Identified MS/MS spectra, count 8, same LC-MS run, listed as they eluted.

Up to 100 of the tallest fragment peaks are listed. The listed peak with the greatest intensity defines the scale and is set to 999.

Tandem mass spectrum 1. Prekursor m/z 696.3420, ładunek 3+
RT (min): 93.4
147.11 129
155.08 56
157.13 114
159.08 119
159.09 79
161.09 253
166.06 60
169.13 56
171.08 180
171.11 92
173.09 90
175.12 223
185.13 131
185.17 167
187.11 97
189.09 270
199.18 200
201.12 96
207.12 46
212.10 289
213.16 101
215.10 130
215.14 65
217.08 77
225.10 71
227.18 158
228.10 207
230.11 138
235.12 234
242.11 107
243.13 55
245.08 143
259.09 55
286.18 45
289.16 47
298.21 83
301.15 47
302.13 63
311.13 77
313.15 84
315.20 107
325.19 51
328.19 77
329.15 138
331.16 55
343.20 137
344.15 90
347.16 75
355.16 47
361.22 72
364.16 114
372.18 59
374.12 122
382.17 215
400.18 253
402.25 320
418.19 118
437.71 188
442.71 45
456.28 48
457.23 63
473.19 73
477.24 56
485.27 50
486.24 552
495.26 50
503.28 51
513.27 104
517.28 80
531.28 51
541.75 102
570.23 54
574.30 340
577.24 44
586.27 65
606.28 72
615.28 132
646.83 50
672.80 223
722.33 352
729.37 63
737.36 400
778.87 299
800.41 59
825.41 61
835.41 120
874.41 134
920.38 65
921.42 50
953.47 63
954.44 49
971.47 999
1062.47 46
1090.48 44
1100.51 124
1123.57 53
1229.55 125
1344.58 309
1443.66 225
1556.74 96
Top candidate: STGTAIIVDEEPHYGDINR, 0.99
Annotated peaks: TA-18 internal at 155.08; AI-28 internal at 157.13; TG internal at 159.08; a2 at 161.09; b2-18 at 171.08; TA internal at 173.09; y1 at 175.12; AI internal at 185.13; IV-28 internal at 185.17; VD-28 internal at 187.11; b2 at 189.09; II-28 internal at 199.18; PH-28 internal at 207.12; GTA-18 internal at 212.10; IV internal at 213.16; VD internal at 215.10; DE-28 internal at 217.08; II internal at 227.18; b3-18 at 228.10; GTA internal at 230.11; PH internal at 235.12; DE internal at 245.08; EE internal at 259.09; TAI internal at 286.18; y2 at 289.16; AII internal at 298.21; IVD internal at 328.19; b4-18 at 329.15; TGTA internal at 331.16; GTAI internal at 343.20; VDE internal at 344.15; b4 at 347.16; EPH internal at 364.16; DEE internal at 374.12; b5-18 at 400.18; y3 at 402.25; b5 at 418.19; y7^2 at 437.71; IVDE internal at 457.23; VDEE internal at 473.19; y8-18^2 at 477.24; y8^2 at 486.24; a6 at 503.28; b6-18 at 513.27; b6 at 531.28; y9-18^2 at 541.75; PHYGD internal at 570.23; y5 at 574.30; y10-18^2 at 606.28; y10^2 at 615.28; y11^2 at 672.80; y12^2 at 722.33; y6 at 737.36; y13^2 at 778.87; y14^2 at 835.41; y7 at 874.41; y8-17 at 954.44; y8 at 971.47; y9 at 1100.51; y10 at 1229.55; y11 at 1344.58; y12 at 1443.66; y13 at 1556.74

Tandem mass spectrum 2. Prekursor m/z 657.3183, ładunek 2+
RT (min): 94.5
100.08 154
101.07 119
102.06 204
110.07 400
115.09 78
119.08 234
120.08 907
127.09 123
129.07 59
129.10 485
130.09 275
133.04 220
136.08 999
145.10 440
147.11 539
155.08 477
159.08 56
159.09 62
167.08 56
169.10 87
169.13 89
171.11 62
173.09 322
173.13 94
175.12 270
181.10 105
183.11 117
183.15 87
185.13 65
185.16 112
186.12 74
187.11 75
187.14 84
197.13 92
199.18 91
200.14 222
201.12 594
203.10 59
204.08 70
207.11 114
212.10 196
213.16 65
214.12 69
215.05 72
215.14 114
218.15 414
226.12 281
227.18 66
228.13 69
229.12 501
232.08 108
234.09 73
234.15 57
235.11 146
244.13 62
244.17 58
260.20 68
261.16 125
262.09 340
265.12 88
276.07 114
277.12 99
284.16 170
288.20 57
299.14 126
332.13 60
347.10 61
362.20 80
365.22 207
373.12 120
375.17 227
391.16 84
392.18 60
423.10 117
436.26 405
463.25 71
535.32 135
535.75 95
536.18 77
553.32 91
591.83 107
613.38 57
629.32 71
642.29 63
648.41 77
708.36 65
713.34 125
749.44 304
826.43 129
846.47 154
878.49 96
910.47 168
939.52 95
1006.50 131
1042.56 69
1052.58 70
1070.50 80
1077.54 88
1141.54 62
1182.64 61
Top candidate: ATAC(+57.02)DM(+15.99)LVAFAK, 0.99
Annotated peaks: immonium F at 120.08; y1-18 at 129.10; y1-17 at 130.09; immonium C(cam) at 133.04; a2 at 145.10; y1 at 147.11; b2-18 at 155.08; b2 at 173.09; y2-18 at 200.14; y2-17 at 201.12; y2 at 218.15; b3-18 at 226.12; b3 at 244.13; AC(+57.02)D internal at 347.10; y3 at 365.22; C(+57.02)DM(+15.99) internal at 423.10; y4 at 436.26; y5 at 535.32; C(+57.02)DM(+15.99)L internal at 536.18; y6 at 648.41; y8-64 at 846.47; y8 at 910.47; y9-64 at 1006.50; y9 at 1070.50; y10-64 at 1077.54; y10 at 1141.54
Apparently also in the isolation window: TC(+57.02)LLISYTTNK (2+), giving y2 at 261.16; b2 at 262.09; y3 at 362.20; b3 at 375.17; y4 at 463.25; y6 at 713.34; y7 at 826.43

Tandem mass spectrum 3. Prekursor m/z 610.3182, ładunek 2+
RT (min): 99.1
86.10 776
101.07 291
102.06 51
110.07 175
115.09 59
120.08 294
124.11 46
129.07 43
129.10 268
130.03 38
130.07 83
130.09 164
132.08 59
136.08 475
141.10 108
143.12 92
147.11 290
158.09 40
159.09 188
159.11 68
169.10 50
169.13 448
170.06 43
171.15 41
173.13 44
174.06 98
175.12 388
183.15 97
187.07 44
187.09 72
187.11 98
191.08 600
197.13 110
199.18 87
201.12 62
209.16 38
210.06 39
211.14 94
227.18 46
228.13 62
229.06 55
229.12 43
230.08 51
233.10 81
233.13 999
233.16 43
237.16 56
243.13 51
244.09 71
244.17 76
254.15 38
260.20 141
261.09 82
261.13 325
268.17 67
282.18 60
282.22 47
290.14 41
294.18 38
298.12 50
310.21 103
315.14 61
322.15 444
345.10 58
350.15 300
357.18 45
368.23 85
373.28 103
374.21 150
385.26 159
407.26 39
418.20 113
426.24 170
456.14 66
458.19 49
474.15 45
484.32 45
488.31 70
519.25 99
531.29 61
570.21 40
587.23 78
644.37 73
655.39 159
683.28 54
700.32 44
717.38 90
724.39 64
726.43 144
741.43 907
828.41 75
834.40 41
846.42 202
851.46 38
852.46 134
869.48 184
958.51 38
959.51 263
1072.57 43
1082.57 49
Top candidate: M(+15.99)LLENDDLLK, 0.99
Annotated peaks: immonium L/I at 86.10; immonium E at 102.06; y1-18 at 129.10; y1-17 at 130.09; y1 at 147.11; b2-64 at 197.13; a2 at 233.13; y2 at 260.20; b2 at 261.13; b3-64 at 310.21; NDD internal at 345.10; LEN internal at 357.18; y3 at 373.28; b3 at 374.21; NDDL internal at 458.19; ENDD internal at 474.15; y4 at 488.31; y6 at 717.38; y7-18 at 828.41; y7 at 846.42; y8 at 959.51

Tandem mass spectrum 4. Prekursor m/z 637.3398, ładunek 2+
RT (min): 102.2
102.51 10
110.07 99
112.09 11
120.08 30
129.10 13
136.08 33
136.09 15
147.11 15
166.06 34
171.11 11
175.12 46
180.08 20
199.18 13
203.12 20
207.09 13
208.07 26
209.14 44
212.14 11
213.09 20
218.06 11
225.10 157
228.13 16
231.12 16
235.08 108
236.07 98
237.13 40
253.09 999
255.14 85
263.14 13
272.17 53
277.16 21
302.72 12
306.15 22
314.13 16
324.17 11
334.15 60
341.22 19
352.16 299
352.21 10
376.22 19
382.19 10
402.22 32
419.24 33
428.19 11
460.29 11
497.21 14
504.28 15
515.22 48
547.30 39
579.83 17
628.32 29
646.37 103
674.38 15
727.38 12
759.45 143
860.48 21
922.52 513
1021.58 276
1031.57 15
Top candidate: DHVYLVQFPR, 0.99
Annotated peaks: immonium H at 110.07; immonium R-17 at 112.09; immonium F at 120.08; immonium Y at 136.08; y1 at 175.12; HV-28 internal at 209.14; a2 at 225.10; VQ internal at 228.13; b2-18 at 235.08; HV internal at 237.13; b2 at 253.09; y2-17 at 255.14; VY internal at 263.14; y2 at 272.17; YL internal at 277.16; a3 at 324.17; b3-18 at 334.15; LVQ internal at 341.22; b3 at 352.16; VYL internal at 376.22; y3-17 at 402.22; y3 at 419.24; b4-18 at 497.21; YLVQ internal at 504.28; b4 at 515.22; y4 at 547.30; y9^2 at 579.83; b5 at 628.32; y5 at 646.37; b6 at 727.38; y6 at 759.45; y7 at 922.52; y8 at 1021.58

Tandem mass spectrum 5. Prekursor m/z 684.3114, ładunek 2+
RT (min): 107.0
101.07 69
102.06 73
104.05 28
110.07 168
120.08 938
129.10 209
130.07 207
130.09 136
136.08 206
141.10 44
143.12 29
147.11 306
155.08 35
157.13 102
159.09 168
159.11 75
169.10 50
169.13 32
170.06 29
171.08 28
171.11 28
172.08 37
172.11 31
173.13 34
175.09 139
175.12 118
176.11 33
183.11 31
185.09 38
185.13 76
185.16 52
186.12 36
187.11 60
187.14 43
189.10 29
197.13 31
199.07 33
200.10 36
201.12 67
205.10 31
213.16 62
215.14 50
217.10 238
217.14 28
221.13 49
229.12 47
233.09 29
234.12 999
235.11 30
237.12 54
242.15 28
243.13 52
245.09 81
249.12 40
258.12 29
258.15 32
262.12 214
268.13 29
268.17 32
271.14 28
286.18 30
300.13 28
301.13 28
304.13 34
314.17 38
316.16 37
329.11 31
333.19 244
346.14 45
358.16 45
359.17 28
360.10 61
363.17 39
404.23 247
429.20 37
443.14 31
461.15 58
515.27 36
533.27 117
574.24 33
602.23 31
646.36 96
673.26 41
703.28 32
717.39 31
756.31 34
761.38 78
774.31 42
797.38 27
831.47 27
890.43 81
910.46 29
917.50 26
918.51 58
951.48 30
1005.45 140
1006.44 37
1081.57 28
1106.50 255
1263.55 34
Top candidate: NFTDEDLEAWK, 0.99
Annotated peaks: immonium E at 102.06; immonium F at 120.08; y1-18 at 129.10; y1-17 at 130.09; y1 at 147.11; immonium W at 159.09; DL-28 internal at 201.12; LE-28 internal at 215.14; FT-28 internal at 221.13; DL internal at 229.12; a2 at 234.12; LE internal at 243.13; b2-17 at 245.09; FT internal at 249.12; AW internal at 258.12; b2 at 262.12; LEA internal at 314.17; y2-17 at 316.16; y2 at 333.19; EDL internal at 358.16; DED internal at 360.10; b3 at 363.17; y3 at 404.23; DLEA internal at 429.20; TDED internal at 461.15; y4-18 at 515.27; y4 at 533.27; y5 at 646.36; y6 at 761.38; y7 at 890.43; y8 at 1005.45; y9 at 1106.50

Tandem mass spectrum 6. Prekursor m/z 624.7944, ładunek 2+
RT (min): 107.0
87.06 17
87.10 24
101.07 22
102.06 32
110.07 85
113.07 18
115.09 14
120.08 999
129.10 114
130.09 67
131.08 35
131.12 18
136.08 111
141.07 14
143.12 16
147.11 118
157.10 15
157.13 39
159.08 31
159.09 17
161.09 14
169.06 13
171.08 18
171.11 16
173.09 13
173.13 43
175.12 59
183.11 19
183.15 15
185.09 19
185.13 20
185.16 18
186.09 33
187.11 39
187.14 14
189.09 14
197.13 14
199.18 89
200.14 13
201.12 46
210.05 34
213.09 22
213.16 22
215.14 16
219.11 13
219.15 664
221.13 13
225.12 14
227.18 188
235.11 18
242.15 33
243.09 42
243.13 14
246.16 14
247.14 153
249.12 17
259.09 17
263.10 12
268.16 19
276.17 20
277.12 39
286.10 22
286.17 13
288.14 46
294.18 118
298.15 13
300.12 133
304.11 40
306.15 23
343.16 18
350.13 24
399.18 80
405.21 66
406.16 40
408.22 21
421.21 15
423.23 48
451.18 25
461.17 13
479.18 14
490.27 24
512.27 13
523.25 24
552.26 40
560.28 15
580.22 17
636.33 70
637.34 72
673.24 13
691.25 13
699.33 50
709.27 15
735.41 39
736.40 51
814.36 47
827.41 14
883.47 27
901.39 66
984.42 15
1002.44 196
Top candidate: FVTSDFEEFK, 0.99
Annotated peaks: immonium E at 102.06; immonium F at 120.08; y1-18 at 129.10; y1-17 at 130.09; y1 at 147.11; TS-28 internal at 161.09; TS-18 internal at 171.08; VT-28 internal at 173.13; VT-18 internal at 183.11; TS internal at 189.09; VT internal at 201.12; a2 at 219.15; DF-28 internal at 235.11; b2 at 247.14; FE-28 internal at 249.12; EE internal at 259.09; DF internal at 263.10; y2-18 at 276.17; FE internal at 277.12; TSD-18 internal at 286.10; y2 at 294.18; TSD internal at 304.11; SDF internal at 350.13; y3-18 at 405.21; FEE internal at 406.16; y3 at 423.23; TSDF internal at 451.18; SDFE internal at 479.18; y4 at 552.26; y5 at 699.33; y6 at 814.36; y7 at 901.39; y8 at 1002.44

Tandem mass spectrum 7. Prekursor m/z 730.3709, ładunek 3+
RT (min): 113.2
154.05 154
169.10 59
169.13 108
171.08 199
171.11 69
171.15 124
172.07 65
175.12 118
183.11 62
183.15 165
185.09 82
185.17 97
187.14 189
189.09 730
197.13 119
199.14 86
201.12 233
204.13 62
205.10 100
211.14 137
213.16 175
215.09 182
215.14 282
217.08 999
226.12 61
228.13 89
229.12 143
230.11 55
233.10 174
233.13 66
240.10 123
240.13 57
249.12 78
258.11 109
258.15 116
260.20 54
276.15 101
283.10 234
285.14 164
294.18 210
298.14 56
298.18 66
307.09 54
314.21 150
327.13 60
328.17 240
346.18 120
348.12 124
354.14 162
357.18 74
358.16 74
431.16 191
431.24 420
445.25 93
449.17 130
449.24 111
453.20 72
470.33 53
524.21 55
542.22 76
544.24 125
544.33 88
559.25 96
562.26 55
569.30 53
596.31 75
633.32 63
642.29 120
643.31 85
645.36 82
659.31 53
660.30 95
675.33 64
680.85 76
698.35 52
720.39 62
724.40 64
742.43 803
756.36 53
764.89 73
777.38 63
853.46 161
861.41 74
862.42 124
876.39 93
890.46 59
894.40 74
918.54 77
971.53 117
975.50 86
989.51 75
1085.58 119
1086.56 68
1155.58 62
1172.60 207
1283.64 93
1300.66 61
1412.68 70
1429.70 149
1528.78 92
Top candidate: SEMTLVVEQSNTQPTIHFK, 0.99
Annotated peaks: VV-28 internal at 171.15; LV-28 internal at 185.17; TL-28 internal at 187.14; a2 at 189.09; TL-18 internal at 197.13; VV internal at 199.14; VE-28 internal at 201.12; MT-28 internal at 205.10; LV internal at 213.16; MT-18 internal at 215.09; TL internal at 215.14; b2 at 217.08; QP internal at 226.12; VE internal at 229.12; TQ internal at 230.11; MT internal at 233.10; EQ-18 internal at 240.10; EQ internal at 258.11; HF internal at 285.14; y2 at 294.18; TLV internal at 314.21; MTL-18 internal at 328.17; MTL internal at 346.18; b3 at 348.12; VEQ internal at 357.18; b4-18 at 431.16; y3 at 431.24; MTLV internal at 445.25; b4 at 449.17; b5-18 at 544.24; y4 at 544.33; b5 at 562.26; b6-18 at 643.31; y6-18 at 724.40; y6 at 742.43; y13^2 at 764.89; y7-17 at 853.46; y8 at 971.53; y9 at 1085.58; y10-17 at 1155.58; y10 at 1172.60; y11-17 at 1283.64; y11 at 1300.66; y12-17 at 1412.68; y12 at 1429.70; y13 at 1528.78

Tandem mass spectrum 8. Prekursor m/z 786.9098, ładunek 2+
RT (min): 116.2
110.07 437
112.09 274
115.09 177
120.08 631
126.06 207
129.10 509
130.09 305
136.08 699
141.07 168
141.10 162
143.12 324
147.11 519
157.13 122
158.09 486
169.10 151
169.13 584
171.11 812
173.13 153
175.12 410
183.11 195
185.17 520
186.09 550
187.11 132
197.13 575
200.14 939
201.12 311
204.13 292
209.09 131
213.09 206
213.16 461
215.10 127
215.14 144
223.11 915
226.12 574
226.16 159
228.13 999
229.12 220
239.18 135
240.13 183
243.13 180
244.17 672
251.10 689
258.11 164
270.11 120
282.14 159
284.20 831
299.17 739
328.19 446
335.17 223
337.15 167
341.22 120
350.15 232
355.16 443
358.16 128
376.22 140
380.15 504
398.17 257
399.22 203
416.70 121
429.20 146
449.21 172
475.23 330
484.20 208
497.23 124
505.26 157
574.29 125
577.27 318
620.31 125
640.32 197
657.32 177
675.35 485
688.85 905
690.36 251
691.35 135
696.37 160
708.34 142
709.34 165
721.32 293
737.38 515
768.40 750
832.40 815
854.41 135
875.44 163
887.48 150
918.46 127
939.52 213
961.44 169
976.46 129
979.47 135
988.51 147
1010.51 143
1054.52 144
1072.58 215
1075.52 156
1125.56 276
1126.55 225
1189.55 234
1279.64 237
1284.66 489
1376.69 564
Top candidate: VPPPQTVFSVGEMGK, 0.99
Annotated peaks: immonium F at 120.08; y1-18 at 129.10; y1-17 at 130.09; y1 at 147.11; a2 at 169.13; y2-17 at 187.11; b2 at 197.13; y2 at 204.13; y3 at 335.17; y6 at 620.31; y12^2 at 640.32; y13^2 at 688.85; y14^2 at 737.38; y8 at 854.41; y10 at 1054.52; y12 at 1279.64; y13 at 1376.69

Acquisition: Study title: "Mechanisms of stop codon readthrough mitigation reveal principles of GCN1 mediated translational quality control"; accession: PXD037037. Organisms in this study: Caenorhabditis elegans and Homo sapiens. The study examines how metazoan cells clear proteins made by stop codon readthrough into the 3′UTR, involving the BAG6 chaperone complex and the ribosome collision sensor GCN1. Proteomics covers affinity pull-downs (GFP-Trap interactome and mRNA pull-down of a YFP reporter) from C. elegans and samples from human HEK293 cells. enzyme=trypsin. Peptides were fragmented with HCD and the spectra were recorded on Q Exactive HF.